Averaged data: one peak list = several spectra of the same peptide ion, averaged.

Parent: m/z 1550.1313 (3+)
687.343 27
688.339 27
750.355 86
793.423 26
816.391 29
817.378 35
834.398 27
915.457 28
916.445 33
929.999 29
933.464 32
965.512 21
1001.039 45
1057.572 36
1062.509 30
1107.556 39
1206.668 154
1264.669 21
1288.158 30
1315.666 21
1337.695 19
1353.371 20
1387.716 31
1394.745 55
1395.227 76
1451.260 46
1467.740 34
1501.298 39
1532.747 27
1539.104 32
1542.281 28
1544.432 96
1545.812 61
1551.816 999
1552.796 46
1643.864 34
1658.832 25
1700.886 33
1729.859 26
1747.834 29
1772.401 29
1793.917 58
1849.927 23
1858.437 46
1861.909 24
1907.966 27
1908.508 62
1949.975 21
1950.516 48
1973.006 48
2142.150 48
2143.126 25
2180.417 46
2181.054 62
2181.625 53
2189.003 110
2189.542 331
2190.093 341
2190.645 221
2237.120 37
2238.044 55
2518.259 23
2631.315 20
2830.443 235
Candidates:
- FTGANTLEVEGENGKTVINFDNAIIAAGSRPIQLPFIPHEDPR | 0.90
Elemental formula: C207H323N57O65
Calculated mass: 4647.3722 Da
Intensity explained: 38%
Cleavages seen: 17 of 42
Protein: Dihydrolipoyl dehydrogenase (lpdA, P0A9P0)
Location: 119-161
Fragment annotation: 687.34 -> b7-H2O | 688.34 -> b7-NH3 | 750.36 -> y6 | 816.39 -> b8-H2O | 817.38 -> b8-NH3 | 834.40 -> b8 | 915.46 -> b9-H2O | 916.45 -> b9-NH3 | 930.00 -> y16++ | 933.46 -> b9 | 965.51 -> y17++ | 1001.04 -> y18++ | 1057.57 -> y19++ | 1062.51 -> b10 | 1107.56 -> y9 | 1206.67 -> y22++ | 1315.67 -> b25-H2O++ | 1337.70 -> y24++ | 1394.75 -> y25++ | 1395.23 -> y25++ M+1 | 1451.26 -> y26++ | 1467.74 -> b29++ | 1542.28 -> y28-H2O++ | 1544.43 -> precursor-NH3+++ | 1545.81 -> b30++ | 1643.86 -> y30++ | 1700.89 -> y31++ | 1729.86 -> b17-H2O | 1747.83 -> b17 | 1793.92 -> y33++ | 1849.93 -> y34-NH3++ | 1858.44 -> y34++ | 1907.97 -> y35++ | 1949.98 -> b37++ | 2237.12 -> b21 | 2518.26 -> b24-NH3 | 2631.32 -> b25-NH3 | 2830.44 -> b28-NH3

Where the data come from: This one is from Escherichia coli. Method used for fragmentation: HCD.